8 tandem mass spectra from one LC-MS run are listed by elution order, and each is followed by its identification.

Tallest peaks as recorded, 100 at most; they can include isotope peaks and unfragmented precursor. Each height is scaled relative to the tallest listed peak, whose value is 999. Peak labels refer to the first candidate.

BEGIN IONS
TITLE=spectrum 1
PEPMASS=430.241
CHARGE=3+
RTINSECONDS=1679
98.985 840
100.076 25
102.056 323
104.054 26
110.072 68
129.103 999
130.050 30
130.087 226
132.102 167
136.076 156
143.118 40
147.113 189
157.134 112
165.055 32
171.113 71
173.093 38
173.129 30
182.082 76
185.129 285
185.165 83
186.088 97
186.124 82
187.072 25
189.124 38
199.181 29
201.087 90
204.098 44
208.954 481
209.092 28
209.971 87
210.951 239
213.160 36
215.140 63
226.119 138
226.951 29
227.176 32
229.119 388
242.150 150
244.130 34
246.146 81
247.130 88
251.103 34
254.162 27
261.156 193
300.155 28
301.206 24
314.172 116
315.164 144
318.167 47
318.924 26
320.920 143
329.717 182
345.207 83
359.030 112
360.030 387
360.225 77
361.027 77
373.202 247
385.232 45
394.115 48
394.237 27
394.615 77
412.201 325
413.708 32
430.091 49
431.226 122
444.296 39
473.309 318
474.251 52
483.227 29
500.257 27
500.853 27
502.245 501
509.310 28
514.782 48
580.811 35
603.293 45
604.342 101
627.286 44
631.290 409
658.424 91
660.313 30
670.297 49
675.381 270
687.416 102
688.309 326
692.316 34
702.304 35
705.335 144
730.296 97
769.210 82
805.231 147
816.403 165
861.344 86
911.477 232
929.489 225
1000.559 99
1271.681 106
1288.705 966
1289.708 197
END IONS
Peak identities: 129.103 (y1-H2O), 1288.705 (prec), 502.245 (b4), 631.290 (b5), 688.309 (b6), 102.056 (immonium E), 473.309 (y4), 373.202 (b3), 911.477 (b8-H2O), 130.087 (y1-NH3), 929.489 (b8), 1289.708 (prec iso1), 261.156 (y2), 147.113 (y1), 329.717 (y6++), 816.403 (b7), 315.164 (internal EGK), 658.424 (y6), 345.207 (a3), 360.225 (y3), 474.251 (a4), 670.297 (b6-H2O), 514.782 (b9++), 603.293 (a5), 385.232 (y7-H2O++), 244.130 (y2-NH3), 660.313 (a6), 394.237 (y7++), 301.206 (y5++)
Top hit: RCLEEGKLVNK
Estimated confidence: confident
Close rivals: none in contention
Share of listed intensity explained: 46%
Source protein: NADH dehydrogenase [ubiquinone] 1 alpha subcomplex subunit 8 (NDUFA8, P51970)
Protein positions: 55-65

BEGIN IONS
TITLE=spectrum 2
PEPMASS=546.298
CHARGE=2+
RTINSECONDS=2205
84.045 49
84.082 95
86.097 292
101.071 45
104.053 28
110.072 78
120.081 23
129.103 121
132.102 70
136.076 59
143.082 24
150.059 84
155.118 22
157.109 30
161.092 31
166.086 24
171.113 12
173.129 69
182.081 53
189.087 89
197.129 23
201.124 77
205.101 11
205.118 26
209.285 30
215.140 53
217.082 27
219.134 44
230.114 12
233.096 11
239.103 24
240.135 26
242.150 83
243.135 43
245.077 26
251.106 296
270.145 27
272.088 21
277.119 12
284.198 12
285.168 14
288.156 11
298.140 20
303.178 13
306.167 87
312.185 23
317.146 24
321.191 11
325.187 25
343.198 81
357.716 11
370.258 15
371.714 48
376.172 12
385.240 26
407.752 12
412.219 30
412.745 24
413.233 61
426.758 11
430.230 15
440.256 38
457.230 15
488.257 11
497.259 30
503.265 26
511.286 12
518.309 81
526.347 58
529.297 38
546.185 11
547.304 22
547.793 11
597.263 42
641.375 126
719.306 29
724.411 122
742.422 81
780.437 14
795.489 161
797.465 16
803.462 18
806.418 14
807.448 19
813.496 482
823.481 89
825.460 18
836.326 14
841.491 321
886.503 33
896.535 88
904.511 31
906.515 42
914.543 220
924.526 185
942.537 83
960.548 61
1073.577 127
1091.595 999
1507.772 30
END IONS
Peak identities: 1091.595 (prec), 813.496 (a7), 841.491 (b7), 251.106 (y2), 86.097 (immonium L/I), 914.543 (a8), 924.526 (b8-H2O), 641.375 (b5), 724.411 (b6-H2O), 84.082 (immonium K-NH3), 823.481 (b7-H2O), 150.059 (y1), 942.537 (b8), 742.422 (b6), 526.347 (b4), 84.045 (immonium Q-NH3), 371.714 (b6++), 101.071 (immonium Q), 104.053 (immonium M), 312.185 (b5-H2O++), 370.258 (a3), 285.168 (b2), 233.096 (y2-H2O), 321.191 (b5++)
Top hit: RQIKDTVTM
Estimated confidence: confident
Close rivals: none in contention
Share of listed intensity explained: 57%
Source protein: Disks large homolog 5 (DLG5, Q8TDM6)
Protein positions: 478-486

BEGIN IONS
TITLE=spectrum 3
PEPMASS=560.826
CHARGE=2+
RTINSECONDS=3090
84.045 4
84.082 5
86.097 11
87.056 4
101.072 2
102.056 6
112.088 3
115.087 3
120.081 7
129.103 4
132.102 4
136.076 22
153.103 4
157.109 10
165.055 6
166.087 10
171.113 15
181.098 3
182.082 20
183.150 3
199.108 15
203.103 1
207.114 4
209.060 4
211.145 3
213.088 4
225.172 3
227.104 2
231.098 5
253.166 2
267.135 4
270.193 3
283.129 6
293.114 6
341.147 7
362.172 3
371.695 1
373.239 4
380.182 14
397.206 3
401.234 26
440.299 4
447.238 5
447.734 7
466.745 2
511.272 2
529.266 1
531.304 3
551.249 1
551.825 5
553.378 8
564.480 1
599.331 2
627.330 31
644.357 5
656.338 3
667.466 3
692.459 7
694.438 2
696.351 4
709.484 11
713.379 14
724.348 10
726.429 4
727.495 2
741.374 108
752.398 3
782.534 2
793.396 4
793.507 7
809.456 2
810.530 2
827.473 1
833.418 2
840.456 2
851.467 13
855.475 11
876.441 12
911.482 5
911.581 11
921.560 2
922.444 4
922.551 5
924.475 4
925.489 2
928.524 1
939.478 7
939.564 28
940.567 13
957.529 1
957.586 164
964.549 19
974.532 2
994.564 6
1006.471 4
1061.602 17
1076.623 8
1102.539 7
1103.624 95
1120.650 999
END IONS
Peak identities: 1120.650 (prec), 136.076 (immonium Y), 182.082 (y1), 964.549 (y8), 851.467 (y7), 86.097 (immonium L/I), 709.484 (b6), 553.378 (b5), 692.459 (b6-NH3), 793.507 (b7-NH3), 102.056 (immonium E), 293.114 (y2-H2O), 922.551 (b8-NH3), 551.825 (prec-H2O++), 440.299 (b4), 84.045 (immonium E-H2O), 112.088 (immonium R-NH3), 752.398 (y6), 270.193 (b2), 782.534 (a7), 810.530 (b7), 921.560 (b8-H2O), 253.166 (b2-NH3), 551.249 (y4-NH3)
Top hit: RLVAIRTEY
Estimated confidence: fairly confident
Close rivals: none in contention
Share of listed intensity explained: 59%
Source protein: Plectin (PLEC, Q15149)
Protein positions: 617-625

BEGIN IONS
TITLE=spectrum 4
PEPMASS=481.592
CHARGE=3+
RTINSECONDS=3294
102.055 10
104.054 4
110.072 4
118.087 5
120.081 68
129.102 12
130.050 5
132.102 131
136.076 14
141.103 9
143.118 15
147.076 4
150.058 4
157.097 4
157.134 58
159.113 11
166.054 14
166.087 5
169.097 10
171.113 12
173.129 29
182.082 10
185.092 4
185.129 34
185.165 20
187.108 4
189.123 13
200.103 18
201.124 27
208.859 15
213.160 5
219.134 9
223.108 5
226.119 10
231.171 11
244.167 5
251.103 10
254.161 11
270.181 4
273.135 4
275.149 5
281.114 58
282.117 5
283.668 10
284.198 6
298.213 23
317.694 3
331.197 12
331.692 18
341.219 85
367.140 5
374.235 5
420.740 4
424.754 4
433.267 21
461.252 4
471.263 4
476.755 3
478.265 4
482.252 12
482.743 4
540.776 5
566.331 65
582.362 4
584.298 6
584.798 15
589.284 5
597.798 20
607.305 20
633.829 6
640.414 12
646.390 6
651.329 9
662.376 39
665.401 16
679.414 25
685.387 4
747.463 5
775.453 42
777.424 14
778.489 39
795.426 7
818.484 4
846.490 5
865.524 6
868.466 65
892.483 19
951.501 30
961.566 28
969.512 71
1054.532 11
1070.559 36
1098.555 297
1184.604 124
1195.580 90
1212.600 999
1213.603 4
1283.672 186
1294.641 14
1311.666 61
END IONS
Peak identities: 1212.600 (b10), 1098.555 (b9), 1283.672 (a11), 132.102 (y1), 1184.604 (a10), 1195.580 (b10-NH3), 969.512 (b8), 868.466 (b7), 1311.666 (b11), 1070.559 (a9), 951.501 (b8-H2O), 173.129 (internal SL-CO), 201.124 (internal SL), 597.798 (b10-H2O++), 1294.641 (b11-NH3), 254.161 (b2), 231.171 (y2), 102.055 (immonium E), 213.160 (y2-H2O), 540.776 (b9-H2O++), 1213.603 (b10 iso1)
Top hit: RPRESLETENVL
Estimated confidence: confident
Close rivals: none in contention
Share of listed intensity explained: 66%
Source protein: DNA endonuclease RBBP8 (RBBP8, Q99708)
Protein positions: 589-600

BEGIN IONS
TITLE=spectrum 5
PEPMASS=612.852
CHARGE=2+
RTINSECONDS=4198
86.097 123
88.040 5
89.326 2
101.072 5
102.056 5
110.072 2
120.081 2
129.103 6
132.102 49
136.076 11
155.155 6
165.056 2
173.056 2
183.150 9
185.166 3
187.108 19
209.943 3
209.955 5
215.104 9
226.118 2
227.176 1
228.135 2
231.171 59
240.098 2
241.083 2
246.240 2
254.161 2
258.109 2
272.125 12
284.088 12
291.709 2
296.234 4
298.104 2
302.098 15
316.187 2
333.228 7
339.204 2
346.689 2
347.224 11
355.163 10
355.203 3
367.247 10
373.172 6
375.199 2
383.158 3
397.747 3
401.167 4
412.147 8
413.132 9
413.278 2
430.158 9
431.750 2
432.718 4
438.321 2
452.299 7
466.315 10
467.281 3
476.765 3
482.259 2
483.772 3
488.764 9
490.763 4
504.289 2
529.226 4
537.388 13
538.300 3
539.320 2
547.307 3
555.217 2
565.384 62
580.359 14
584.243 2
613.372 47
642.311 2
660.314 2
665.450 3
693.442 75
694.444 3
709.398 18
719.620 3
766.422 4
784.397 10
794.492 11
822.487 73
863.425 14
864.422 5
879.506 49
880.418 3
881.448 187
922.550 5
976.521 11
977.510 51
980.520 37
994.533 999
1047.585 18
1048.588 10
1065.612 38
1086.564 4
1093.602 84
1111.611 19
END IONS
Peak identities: 994.533 (b9), 86.097 (immonium L/I), 1093.602 (b10), 693.442 (b6), 822.487 (b7), 565.384 (b5), 231.171 (y2), 977.510 (b9-NH3), 132.102 (y1), 879.506 (b8), 1065.612 (a10), 187.108 (internal DV-CO), 1111.611 (y10), 709.398 (internal PRVVQE), 302.098 (internal EGD), 580.359 (internal PRVVQ), 537.388 (a5), 284.088 (internal EGD-H2O), 272.125 (internal GDV), 976.521 (b9-H2O), 347.224 (b6++), 794.492 (a7), 466.315 (b4), 367.247 (b3), 488.764 (b9-H2O++), 430.158 (internal QEGD), 215.104 (internal DV), 183.150 (a2), 452.299 (internal PRVV), 102.056 (immonium E), 101.072 (immonium Q), 88.040 (immonium D), 401.167 (internal EGDV), 665.450 (a6), 547.307 (b10++), 694.444 (b6 iso1), 538.300 (b10-H2O++), 228.135 (internal VQ), 642.311 (y6-H2O), 438.321 (a4), 173.056 (internal GD), 258.109 (internal QE), 254.161 (internal PR), 240.098 (internal QE-H2O)
Top hit: IPRVVQEGDVL
Estimated confidence: confident
Close rivals: none in contention
Share of listed intensity explained: 80%
Source protein: Peroxisomal ATPase PEX6 (PEX6, Q13608)
Protein positions: 347-357

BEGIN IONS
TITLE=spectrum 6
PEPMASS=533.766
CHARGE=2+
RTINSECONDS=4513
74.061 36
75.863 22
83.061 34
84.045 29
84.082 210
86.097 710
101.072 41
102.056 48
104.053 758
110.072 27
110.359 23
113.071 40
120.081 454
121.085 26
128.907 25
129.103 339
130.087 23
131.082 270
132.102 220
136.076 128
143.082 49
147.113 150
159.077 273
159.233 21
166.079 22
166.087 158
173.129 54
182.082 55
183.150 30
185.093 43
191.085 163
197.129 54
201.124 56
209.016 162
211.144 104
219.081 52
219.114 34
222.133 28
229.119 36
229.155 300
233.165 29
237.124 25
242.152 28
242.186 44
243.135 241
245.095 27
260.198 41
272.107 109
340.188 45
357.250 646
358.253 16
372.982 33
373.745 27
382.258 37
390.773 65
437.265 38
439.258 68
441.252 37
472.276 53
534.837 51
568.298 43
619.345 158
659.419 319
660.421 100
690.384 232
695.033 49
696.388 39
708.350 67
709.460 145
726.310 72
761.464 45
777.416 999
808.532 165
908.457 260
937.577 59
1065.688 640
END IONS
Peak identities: 777.416 (y7), 104.053 (immonium M), 86.097 (immonium L/I), 357.250 (y3), 120.081 (immonium F), 129.103 (y1-H2O), 159.077 (b2), 131.082 (a2), 908.457 (y8), 690.384 (y6), 84.082 (immonium K-NH3), 191.085 (internal SM-CO), 619.345 (y5), 147.113 (y1), 272.107 (b3-H2O), 211.144 (internal PL), 472.276 (y4), 219.081 (internal SM), 242.186 (y2-H2O), 260.198 (y2), 219.114 (internal AF), 183.150 (internal PL-CO), 121.085 (immonium F iso1), 130.087 (y1-NH3), 358.253 (y3 iso1)
Top hit: ASMSAFDPLK
Estimated confidence: confident
Close rivals: none in contention
Share of listed intensity explained: 59%
Source protein: Protein TFG (TFG, Q92734)
Protein positions: 163-172

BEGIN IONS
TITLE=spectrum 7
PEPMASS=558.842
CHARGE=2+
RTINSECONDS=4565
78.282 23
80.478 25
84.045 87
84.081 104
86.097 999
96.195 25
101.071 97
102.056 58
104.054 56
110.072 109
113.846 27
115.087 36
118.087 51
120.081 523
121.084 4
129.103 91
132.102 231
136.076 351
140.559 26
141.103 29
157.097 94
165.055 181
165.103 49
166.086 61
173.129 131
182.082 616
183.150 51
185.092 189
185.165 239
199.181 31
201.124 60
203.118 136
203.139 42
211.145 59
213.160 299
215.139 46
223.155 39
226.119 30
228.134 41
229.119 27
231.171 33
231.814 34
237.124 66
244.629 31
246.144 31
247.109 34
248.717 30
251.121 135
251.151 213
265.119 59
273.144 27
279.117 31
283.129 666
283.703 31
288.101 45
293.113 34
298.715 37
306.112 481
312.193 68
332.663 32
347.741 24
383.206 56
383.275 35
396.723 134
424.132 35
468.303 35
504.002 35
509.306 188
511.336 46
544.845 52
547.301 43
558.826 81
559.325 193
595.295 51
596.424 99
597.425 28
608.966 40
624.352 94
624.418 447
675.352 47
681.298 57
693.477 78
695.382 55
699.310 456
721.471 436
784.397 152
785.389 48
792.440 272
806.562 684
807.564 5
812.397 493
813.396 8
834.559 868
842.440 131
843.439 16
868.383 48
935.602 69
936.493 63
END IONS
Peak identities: 86.097 (immonium L/I), 834.559 (b7), 806.562 (a7), 283.129 (y2), 182.082 (y1), 624.418 (b5), 721.471 (b6), 136.076 (immonium Y), 596.424 (a5), 101.071 (immonium Q), 84.045 (immonium Q-NH3), 693.477 (a6), 935.602 (b8), 312.193 (internal PIT), 265.119 (y2-H2O), 511.336 (b4), 383.275 (b3), 468.303 (b8++), 199.181 (a2), 597.425 (a5 iso1), 807.564 (a7 iso1)
Top hit: ILRQLPITY
Estimated confidence: confident
Close rivals: none in contention
Share of listed intensity explained: 44%
Source protein: Polyhomeotic-like protein 3 (PHC3, Q8NDX5)
Protein positions: 852-860

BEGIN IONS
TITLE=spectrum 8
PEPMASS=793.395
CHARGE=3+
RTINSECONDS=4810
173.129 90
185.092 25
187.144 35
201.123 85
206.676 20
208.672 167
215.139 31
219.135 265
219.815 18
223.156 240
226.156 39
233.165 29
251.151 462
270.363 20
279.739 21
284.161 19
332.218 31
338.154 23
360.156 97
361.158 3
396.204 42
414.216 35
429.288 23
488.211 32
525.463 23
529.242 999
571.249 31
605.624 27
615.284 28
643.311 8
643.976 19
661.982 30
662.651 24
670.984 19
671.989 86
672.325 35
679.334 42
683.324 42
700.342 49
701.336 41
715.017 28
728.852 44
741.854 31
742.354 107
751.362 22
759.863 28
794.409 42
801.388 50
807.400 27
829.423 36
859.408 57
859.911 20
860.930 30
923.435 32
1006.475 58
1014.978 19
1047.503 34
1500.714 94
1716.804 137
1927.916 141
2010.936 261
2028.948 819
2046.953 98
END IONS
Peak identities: 529.242 (b4), 2028.948 (b17-H2O), 251.151 (b2), 219.135 (y2), 223.156 (a2), 1927.916 (b16-H2O), 1716.804 (b14), 2046.953 (b17), 360.156 (internal PFD), 201.123 (y2-H2O), 801.388 (b13++), 396.204 (b3-H2O), 679.334 (b11++), 226.156 (internal PK), 187.144 (internal TI-CO), 414.216 (b3), 488.211 (internal PFDQ), 332.218 (y3), 215.139 (internal TI), 615.284 (b10++), 1014.978 (b17-H2O++), 361.158 (internal PFD iso1)
Top hit: HLYDPKMQTDKPFDQTTISL
Estimated confidence: fairly confident
Close rivals: none in contention
Share of listed intensity explained: 67%
Source protein: Calponin-3 (CNN3, Q15417)
Protein positions: 187-206

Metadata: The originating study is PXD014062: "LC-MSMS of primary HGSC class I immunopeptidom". Sample source (organism): Homo sapiens. Survey of the MHC class I immunopeptidome of primary high-grade serous ovarian cancer tumors to find tumor-specific antigens, including those from non-exonic and aberrantly expressed sequences. Each tumor was analysed separately, with some tumors injected twice; there are no treatment or control groups. Conditions of this sample: material: ovarian tumor tissue; clinical group: high-grade serous ovarian carcinoma; extract: MHC class I immunoprecipitated peptides (W6/32). No protease was added before measurement. Tandem mass spectra were obtained on Q Exactive HF.